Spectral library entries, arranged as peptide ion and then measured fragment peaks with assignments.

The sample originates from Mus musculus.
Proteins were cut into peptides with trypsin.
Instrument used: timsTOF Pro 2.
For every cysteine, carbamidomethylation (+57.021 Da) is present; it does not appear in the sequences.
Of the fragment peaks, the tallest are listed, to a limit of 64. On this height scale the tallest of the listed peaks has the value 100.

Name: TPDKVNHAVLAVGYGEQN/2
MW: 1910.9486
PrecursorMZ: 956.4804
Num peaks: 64
243.106 14 y2-H2O
261.119 35 y2
262.118 29
278.111 11 internal-GYG
304.158 11
315.126 17
373.130 9 y3-NH3
386.146 10
390.162 10 y3
447.180 40 y4
518.180 12
523.284 14 b5-H2O
535.208 20
538.797 20
541.290 11 b5
542.325 10
574.319 10
610.245 33 y5
626.383 10
626.789 10
628.351 10
632.230 11
649.256 15 y6-H2O
650.240 11 y6-NH3
655.336 15 b6
667.264 100 y6
676.846 11
705.977 10
733.389 13 b14++
733.886 14 b14++ isotope
762.398 19
764.414 14
766.328 33 y7
766.352 15
775.901 9
792.396 29 b7
812.929 11
826.424 18 b16++
826.920 25 b16++ isotope
837.373 87 y8
849.910 16
863.417 12
863.438 18 b8
890.453 56 b17++
890.939 22
918.482 18
939.453 18
947.472 16 precursor-H2O++
947.968 55 precursor-NH3++
948.471 80 precursor-NH3++ isotope
948.511 10
950.467 21 y9
951.456 26
962.510 23 b9
1049.526 21 y10
1075.556 14
1075.588 71 b10
1146.626 69 b11
1245.691 59 b12
1246.702 64 b12 isotope
1303.723 13
1465.791 39 b14
1652.850 10
1653.846 15
Confidence in the match: very strong